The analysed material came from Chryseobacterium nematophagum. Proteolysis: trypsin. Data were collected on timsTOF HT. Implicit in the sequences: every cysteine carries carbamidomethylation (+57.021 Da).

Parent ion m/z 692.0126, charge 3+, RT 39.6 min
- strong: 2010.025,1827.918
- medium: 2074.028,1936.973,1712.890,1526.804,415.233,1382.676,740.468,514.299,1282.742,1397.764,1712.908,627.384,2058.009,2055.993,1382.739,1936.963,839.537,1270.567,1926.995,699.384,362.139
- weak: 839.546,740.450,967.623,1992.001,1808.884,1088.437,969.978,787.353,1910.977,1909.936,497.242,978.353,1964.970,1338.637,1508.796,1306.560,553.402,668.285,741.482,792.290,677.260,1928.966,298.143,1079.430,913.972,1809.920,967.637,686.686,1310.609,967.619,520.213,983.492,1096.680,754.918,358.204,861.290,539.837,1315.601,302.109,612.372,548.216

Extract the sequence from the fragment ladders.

With m/z 692.0126 and charge 3+, the precursor has a neutral mass of 2073.016 Da.

Here is the y series, read from the C-terminus and starting from water plus a proton (19.018):
y ion 415.233: +396.215 = a gap that this step does not resolve
y ion 514.299: +99.066 = V
y ion 627.384: +113.085 = L/I
y ion 740.468: +113.084 = L/I
y ion 839.537: +99.069 = V
y ion 967.637: +128.100 = K
y ion 1096.680: +129.043 = E
y ion 1282.742: +186.062 = a gap that could be W, or A + D, or E + G
y ion 1397.764: +115.022 = D
y ion 1526.804: +129.040 = tentatively E
y ion 1712.890: +186.086 = W
y ion 1827.918: +115.028 = D
y ion 1926.995: +99.077 = V
Step from the final y ion to the whole peptide (MH+): 147.03 = M(+15.99)

b series | from N-terminus | start H+ (1.007):
b ion 362.139: +361.132 = a gap that this step does not resolve
b ion 548.216: +186.077 = W
b ion 677.260: +129.044 = tentatively E
b ion 792.290: +115.030 = D
b ion 978.353: +186.063 = a gap that could be W, or A + D, or E + G

That gives M(ox)VDW{129.044}D{186.063}EKVLLV{396.215}; these steps do not settle the rest. I and L are not distinguished.

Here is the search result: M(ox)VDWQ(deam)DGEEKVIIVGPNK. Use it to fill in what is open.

Q(deam) weighs 129.043, for the gap of 129.044.
GE weighs 186.064, for the gap of 186.063.
GPNK weighs 396.212, for the gap of 396.215.
Peptide mass: 2073.009 Da (calculated).

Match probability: 0.99
Peaks accounted for: b3-CH4SO 298.143 | b3 362.139 | y4 415.233 | y5 514.299 | y10-H2O 2+ 539.837 | b4 548.216 | y6 627.384 | b5 677.260 | y13 2+ 699.384 | y7 740.468 | b6 792.290 | y8 839.537 | y9 967.637 | b8 978.353 | y10 1096.680 | b11-CH4SO 1270.567 | y12 1282.742 | y13 1397.764 | y14-H2O 1508.796 | y14 1526.804 | y15 1712.890 | y16-H2O 1809.920 | y16 1827.918 | y17 1926.995 | p 2074.028